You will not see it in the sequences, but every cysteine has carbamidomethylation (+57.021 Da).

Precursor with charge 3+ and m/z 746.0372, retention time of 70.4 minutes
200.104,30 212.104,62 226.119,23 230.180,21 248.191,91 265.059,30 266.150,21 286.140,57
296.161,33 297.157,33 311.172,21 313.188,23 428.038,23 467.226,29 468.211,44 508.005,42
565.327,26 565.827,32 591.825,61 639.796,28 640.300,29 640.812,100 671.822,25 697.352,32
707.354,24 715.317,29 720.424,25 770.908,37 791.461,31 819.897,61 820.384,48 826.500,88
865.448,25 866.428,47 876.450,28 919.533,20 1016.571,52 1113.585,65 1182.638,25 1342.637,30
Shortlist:
* QALGDIPQAPHDS(ph)PPVSPTPK(+4), probability 90%
Formula: C95H147[2H]4N26O34P; Calculated monoisotopic mass: 2235.0875 Da; Matched intensity: 39%; Cleavages seen: 6 of 20; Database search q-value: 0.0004; Organism: Homo sapiens; Precursor neutral mass: 2235.090 Da; Order not shown by the fragments: Q1-A2, G4-I6, P7-A9, P10-S13, P14-T19, P20-K21
Matched peaks: y(2) (248.191); y(8) (826.500); y(12) (1342.637); y(12)(2+) (671.822); y(15)(2+) (819.897); b(2) (200.104); b(3) (313.188); y(2)-H2O (230.180); y(15)-H3PO4(2+) (770.908); b(3)-NH3 (296.161); b(5)-H2O (467.226); b(5)-NH3 (468.211); int(LGD) (286.140); int(PQA) (297.157)

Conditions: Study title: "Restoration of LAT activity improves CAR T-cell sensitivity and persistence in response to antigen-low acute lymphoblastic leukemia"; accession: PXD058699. Organism(s): Homo sapiens. Sample conditions: strain: Jurkat (CD22BBz CAR clone) co-incubated with NALM6; material: cells; time: 15 min co-incubation; extract: phosphopeptides (TiO2 and Fe-NTA enrichment); fraction: high pH fraction 11. For digestion, trypsin was used. The spectra come from Q Exactive HF-X, and fragmentation was by HCD.